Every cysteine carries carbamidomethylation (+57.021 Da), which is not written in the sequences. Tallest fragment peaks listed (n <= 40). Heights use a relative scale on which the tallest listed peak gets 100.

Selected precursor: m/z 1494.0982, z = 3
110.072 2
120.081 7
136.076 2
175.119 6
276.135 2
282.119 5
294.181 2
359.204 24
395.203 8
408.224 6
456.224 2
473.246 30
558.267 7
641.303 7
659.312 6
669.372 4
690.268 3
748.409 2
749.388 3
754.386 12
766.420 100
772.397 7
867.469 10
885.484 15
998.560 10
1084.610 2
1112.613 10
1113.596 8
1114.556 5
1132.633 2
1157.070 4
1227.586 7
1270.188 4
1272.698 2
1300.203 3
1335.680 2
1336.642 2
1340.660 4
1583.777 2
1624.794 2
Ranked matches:
1. [+43.0058]-THLYTLILNPDNSFEILVDQSVVNSGNLLNDMTPPVNPSR (confidence 0.90)
Modified residues: carbamylation on the N-terminus; Theoretical neutral mass: 4479.2380 Da; Mass error: +7.8 ppm; Bonds covered: 16 of 39; Neutral mass: 4479.273 Da; Residues the ladder does not order: T1-H2, P10-L28, N30-M32, P35-V36, P38-S39
Annotation: 110.072 = H immonium, 120.081 = F immonium, 136.076 = Y immonium, 175.119 = y1, 282.119 = b2, 294.181 = int. PPV, 359.204 = y3, 395.203 = b3, 408.224 = int. PPVN, 456.224 = y4-NH3, 473.246 = y4, 558.267 = b4, 641.303 = b5-H2O, 659.312 = b5, 669.372 = y6, 690.268 = int. PDNSFE, 748.409 = y7-H2O, 749.388 = y7-NH3, 754.386 = b6-H2O, 766.420 = y7, 772.397 = b6, 867.469 = y8, 885.484 = b7, 998.560 = b8, 1084.610 = a9, 1112.613 = b9, 1227.586 = y11, 1340.660 = y12

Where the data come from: The biological source of the sample is Homo sapiens. Recorded for this sample: material: cell line; strain: SNU119. The digestion used trypsin. Fragmentation technique: HCD.